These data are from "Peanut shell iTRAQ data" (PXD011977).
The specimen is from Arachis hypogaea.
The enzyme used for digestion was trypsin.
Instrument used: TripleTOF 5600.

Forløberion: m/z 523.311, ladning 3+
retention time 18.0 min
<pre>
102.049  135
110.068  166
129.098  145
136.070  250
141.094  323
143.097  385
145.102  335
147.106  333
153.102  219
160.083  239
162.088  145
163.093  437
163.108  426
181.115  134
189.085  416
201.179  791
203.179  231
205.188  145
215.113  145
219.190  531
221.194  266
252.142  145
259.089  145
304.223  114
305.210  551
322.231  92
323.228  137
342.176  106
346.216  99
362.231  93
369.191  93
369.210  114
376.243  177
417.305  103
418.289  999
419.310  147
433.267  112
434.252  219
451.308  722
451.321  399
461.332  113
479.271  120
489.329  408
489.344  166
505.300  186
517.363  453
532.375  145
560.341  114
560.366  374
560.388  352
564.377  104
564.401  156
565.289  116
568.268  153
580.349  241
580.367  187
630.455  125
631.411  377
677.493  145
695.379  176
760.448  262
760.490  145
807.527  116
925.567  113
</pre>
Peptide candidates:
1. (itraq8)-LAAAELDEK(itraq8) (99%)
Formula: C55[13C]14H118N16[15N]2O22 | Calculated mass: 1566.9078 Da | Observed mass: 1566.911 Da
Fragment assignments: whole tag 305.21, b1 418.29, y1 451.32, a2 461.33, b2 489.33, a3 532.38, b3 560.37, y2 580.37, b4 631.41, y3 695.38, b5 760.45